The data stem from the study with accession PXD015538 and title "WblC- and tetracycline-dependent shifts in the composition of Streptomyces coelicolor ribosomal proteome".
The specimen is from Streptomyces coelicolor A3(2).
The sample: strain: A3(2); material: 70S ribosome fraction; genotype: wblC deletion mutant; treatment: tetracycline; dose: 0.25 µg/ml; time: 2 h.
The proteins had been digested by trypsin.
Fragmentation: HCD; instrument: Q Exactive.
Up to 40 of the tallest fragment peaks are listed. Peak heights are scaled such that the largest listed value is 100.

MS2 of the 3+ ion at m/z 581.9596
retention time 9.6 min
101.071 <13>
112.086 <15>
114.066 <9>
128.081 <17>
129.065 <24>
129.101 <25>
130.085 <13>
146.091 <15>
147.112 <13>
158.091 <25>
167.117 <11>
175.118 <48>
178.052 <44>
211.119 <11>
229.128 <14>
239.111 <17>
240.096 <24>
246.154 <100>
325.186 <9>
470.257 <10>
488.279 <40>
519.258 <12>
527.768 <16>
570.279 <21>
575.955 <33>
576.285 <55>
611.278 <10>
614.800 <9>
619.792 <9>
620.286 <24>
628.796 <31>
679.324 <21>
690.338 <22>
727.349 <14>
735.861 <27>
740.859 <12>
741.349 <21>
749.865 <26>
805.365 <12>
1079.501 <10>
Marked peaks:
- 175.118: y1
- 246.154: y2
- 488.279: y4
- 690.338: y6
- 805.365: y7
- 470.257: b7++
- 527.768: b8++
- 628.796: b10++
- 749.865: b12++
- 158.091: y1-NH3
- 614.800: y10-NH3++
- 679.324: y11-NH3++
- 735.861: y12-NH3++
- 239.111: b2-H2O
- 240.096: b2-NH3
- 519.258: b8-NH3++
- 619.792: b10-H2O++
- 620.286: b10-NH3++
- 740.859: b12-H2O++
- 741.349: b12-NH3++
- 101.071: a1
- 229.128: a2
- 575.955: precursor-H2O+++
- 576.285: precursor-NH3+++
- 112.086: imm. R-NH3
Best match: QQIEQRRDSDLEAR
Estimated probability: 90%
Other contenders: none
Modifications: none | Elemental formula: C69H118N26O27 | Theoretical neutral mass: 1742.8660 Da | Precursor error: -5.2 ppm | Cleavages seen: 5 of 13 | Protein match: DNA-directed RNA polymerase subunit beta' (rpoC, Q8CJT1) | Location: 160-173 | Species: Streptomyces coelicolor | Neutral mass: 1742.857 Da